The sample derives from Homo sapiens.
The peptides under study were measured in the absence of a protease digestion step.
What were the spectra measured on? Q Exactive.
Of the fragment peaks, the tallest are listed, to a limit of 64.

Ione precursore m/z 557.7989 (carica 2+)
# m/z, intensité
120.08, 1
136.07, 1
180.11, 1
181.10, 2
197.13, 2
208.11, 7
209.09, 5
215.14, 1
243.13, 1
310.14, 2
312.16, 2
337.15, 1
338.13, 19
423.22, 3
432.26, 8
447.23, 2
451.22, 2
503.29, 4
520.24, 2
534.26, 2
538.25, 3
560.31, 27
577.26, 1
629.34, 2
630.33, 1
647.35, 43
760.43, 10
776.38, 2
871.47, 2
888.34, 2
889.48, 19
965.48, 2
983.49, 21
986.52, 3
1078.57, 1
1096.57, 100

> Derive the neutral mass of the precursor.
It comes to 1113.583 Da, via (m/z − 1.00728) × 2.

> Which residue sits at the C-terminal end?
L/I (leucine or isoleucine).

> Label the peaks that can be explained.
432.26 (y4+), 503.29 (y5+ +A), 560.31 (y6+ +G), 647.35 (y7+ +S), 760.43 (y8+ +L), 889.48 (y9+ +E), 986.52 (y10+ +P), 983.49 (b10+), 629.34 (y7-H2O+), 871.47 (y9-H2O+), 208.11 (b2-H2O+), 209.09 (b2-NH3+), 337.15 (b3-H2O+), 338.13 (b3-NH3+), 451.22 (b4-NH3+), 538.25 (b5-NH3+), 965.48 (b10-H2O+), 215.14 (int. EL-CO), 243.13 (int. EL)

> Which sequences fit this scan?
QPELSGAGSRL
Est. probability: 0.99
Other candidates: none close

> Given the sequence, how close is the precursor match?
Error +4.9 ppm vs. calculated m/z 557.7962.

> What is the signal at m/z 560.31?
Peak at m/z 560.31, assigned y6+: the last 6 residues (GAGSRL), charge 1+.

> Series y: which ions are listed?
y4, y5, y6, y7, y8, y9 and y10.